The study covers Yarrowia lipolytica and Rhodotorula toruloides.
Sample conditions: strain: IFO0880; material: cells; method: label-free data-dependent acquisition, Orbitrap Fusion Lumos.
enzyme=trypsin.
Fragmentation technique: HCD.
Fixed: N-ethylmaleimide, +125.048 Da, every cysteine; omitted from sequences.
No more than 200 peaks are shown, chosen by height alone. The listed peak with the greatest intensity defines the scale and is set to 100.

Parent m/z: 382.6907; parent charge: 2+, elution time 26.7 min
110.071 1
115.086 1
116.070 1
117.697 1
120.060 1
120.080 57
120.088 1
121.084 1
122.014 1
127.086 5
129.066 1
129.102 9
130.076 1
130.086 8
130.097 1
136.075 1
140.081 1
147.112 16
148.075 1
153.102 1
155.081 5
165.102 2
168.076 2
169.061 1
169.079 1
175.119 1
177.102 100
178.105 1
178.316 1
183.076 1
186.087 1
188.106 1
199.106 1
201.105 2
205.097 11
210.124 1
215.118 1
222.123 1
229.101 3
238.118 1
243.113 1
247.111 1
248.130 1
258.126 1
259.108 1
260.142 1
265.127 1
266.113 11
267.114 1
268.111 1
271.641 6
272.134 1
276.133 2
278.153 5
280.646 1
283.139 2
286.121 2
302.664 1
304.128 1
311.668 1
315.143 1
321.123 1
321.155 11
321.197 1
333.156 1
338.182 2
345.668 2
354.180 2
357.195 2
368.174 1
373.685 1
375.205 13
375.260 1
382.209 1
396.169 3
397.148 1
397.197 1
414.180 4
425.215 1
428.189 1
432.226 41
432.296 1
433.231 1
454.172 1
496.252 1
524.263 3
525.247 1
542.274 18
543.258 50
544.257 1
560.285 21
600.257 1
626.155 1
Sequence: GFQGPMK (confidence 0.99)
Mods: none
Calculated mass: 763.3687 Da
Error: -2.4 ppm
Intensity explained: 81%
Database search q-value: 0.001
Peaks accounted for:
  120.080 Imm-F
  121.084 Imm-F M+1
  127.086 internal GP-CO
  129.102 y1-H2O
  130.086 y1-NH3
  147.112 y1
  155.081 internal GP
  177.102 a2
  178.105 a2 M+1
  186.087 internal QG
  201.105 internal PM-CO
  205.097 b2
  229.101 internal PM
  260.142 y2-H2O
  272.134 y5-NH3 2+
  276.133 internal FQ
  278.153 y2
  280.646 y5 2+
  283.139 internal QGP
  286.121 internal GPM
  315.143 b3-H2O
  333.156 b3
  345.668 y6-NH3 2+
  354.180 y6 2+
  357.195 y3-H2O
  373.685 precursor-H2O 2+
  375.205 y3
  414.180 internal QGPM
  432.226 y4
  433.231 y4 M+1
  543.258 y5-NH3
  544.257 y5-NH3 M+1
  560.285 y5
  600.257 b6-H2O